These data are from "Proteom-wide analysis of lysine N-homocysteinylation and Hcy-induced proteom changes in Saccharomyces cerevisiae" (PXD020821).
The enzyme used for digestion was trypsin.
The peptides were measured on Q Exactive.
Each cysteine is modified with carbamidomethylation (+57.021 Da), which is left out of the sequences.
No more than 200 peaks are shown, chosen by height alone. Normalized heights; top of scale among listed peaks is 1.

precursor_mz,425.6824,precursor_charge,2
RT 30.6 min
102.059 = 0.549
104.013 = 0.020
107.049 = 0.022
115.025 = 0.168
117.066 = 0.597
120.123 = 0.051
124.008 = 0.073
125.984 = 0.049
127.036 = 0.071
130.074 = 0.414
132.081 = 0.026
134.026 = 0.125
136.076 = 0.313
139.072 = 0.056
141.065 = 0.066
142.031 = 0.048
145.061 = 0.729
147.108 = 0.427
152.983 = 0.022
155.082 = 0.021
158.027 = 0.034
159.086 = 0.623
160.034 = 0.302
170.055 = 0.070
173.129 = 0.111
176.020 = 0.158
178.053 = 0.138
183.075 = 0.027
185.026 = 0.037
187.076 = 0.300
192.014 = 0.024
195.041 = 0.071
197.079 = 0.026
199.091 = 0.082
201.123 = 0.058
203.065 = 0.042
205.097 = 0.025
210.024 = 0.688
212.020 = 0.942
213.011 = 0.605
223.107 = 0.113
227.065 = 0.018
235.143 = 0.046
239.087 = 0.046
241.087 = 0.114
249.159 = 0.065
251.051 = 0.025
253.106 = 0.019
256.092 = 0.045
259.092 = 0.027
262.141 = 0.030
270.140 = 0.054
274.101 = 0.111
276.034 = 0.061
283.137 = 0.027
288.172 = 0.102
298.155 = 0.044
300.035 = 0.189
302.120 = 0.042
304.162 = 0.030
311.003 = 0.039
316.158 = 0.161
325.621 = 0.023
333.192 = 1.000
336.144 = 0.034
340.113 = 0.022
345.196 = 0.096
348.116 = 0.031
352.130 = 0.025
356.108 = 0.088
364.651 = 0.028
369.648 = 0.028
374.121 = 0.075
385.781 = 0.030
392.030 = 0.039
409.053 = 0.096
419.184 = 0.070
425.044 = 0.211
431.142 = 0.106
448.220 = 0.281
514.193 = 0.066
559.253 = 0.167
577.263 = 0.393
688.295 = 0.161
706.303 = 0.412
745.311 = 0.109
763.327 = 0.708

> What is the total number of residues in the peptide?
7 amino acid residues.

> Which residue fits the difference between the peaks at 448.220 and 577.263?
A residue mass of 129.043, that of glutamate (E), matches the observed gap of 129.043.

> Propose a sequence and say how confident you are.
SGEEDWK
ID confidence: strong

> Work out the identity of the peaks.
a2 at 117.066, b2 at 145.061, b3-H2O at 256.092, b3 at 274.101, y2 at 333.192, internal-EED-H2O at 356.108, internal-EED at 374.121, internal-GEED at 431.142, y3 at 448.220, y4-H2O at 559.253, y4 at 577.263, y5-H2O at 688.295, y5 at 706.303, y6-H2O at 745.311, y6 at 763.327

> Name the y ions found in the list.
y2, y3, y4, y5 and y6.

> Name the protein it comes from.
Supervillin (Svil, Q8K4L3, Mus musculus), residues 1094 to 1100; the same sequence is also encoded elsewhere (other genes: 1).

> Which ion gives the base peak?
The identity of the m/z 333.192 peak is y2: the last 2 residues (WK), charge 1+.